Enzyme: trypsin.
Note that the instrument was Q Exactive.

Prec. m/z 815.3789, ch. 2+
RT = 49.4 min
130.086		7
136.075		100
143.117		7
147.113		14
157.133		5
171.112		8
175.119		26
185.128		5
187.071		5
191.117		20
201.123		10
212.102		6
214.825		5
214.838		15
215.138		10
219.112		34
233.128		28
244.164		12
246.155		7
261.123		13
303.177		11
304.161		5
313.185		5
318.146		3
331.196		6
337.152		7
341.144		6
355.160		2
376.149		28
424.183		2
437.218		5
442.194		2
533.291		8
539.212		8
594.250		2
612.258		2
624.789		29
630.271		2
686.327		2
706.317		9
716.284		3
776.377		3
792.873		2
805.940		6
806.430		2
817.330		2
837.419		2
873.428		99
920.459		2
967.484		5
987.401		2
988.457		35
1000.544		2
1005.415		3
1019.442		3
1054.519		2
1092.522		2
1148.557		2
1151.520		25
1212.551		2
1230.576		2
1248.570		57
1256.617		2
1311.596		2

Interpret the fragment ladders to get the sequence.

Given a precursor m/z of 815.3789 and a charge of 2+, the neutral mass equals 1628.743 Da.

Start at 19.018 (water plus a proton) and follow the y series from the C-terminus:
y1 147.113: +128.095 = K
y2 244.164: +97.051 = P
y3 331.196: +87.032 = S
y5 533.291: +202.095 = a gap (could be A + M, or C + V, or T + T, in either order)
y7 776.377: +243.086 = a gap (could be D + Q, or E + N, or G + W, in either order)
y8 873.428: +97.051 = P
y9 988.457: +115.029 = D
y10 1151.520: +163.063 = Y
y11 1248.570: +97.050 = P
Gap between the last y ion and the whole peptide (MH+): 381.18 = an unresolved gap

That gives [381.18]PYDP[243.086][202.095]SPK; these steps do not settle the rest.

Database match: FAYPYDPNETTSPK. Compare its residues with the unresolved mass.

The gap of 381.18 is FAY, calculated 381.169.
The gap of 243.086 is NE, calculated 243.086.
The gap of 202.095 is TT, calculated 202.095.
Whole peptide: calculated 1628.736 Da, measured 1628.743.

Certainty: 0.99
Fragment matches: y_1-NH3 at 130.09, immonium Y at 136.08, y_1 at 147.11, a_2 at 191.12, internal-PN at 212.10, b_2 at 219.11, internal-YP-CO at 233.13, y_2 at 244.16, internal-YP at 261.12, y_3-H2O at 313.19, y_3 at 331.20, internal-PNE at 341.14, internal-PYD at 376.15, internal-YPY at 424.18, y_8^2+ at 437.22, internal-PNET at 442.19, y_5 at 533.29, internal-YPYD at 539.21, y_11^2+ at 624.79, internal-PNETTS at 630.27, y_12^2+ at 706.32, internal-PYDPNE at 716.28, y_7 at 776.38, y_8 at 873.43, y_9 at 988.46, y_10 at 1151.52, y_11 at 1248.57